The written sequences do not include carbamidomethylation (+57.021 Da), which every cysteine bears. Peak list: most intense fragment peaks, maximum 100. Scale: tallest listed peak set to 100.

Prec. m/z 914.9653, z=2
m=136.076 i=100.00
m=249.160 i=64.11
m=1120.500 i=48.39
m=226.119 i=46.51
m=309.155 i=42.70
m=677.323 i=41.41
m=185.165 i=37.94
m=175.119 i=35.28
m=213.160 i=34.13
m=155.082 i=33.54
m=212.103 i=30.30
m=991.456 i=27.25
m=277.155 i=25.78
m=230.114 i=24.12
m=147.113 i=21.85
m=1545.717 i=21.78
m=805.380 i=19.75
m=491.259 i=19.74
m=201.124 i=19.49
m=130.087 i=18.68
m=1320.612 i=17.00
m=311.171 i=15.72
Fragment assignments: 175.12 = y1+, 491.26 = y5+, 677.32 = y7+, 805.38 = y8+, 991.46 = y9+, 1120.50 = y10+, 1320.61 = y12+, 1545.72 = y15+, 213.16 = b2+, 185.17 = a2+, 155.08 = internal PG, 201.12 = internal TV, 212.10 = internal GAT-H2O, 226.12 = internal APG, 230.11 = internal GAT
Candidates, best first:
1. LVAPGATVEWQGESGATR (prob. 99%)
Chemical formula: C79H125N23O27; Intensity explained: 61%; Backbone bonds with an ion: 9 of 17; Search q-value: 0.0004; Neutral mass: 1827.916 Da

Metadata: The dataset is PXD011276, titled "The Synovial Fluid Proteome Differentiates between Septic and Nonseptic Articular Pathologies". The biological material was derived from Equus caballus. The digest was prepared with trypsin. Instrument = Q Exactive.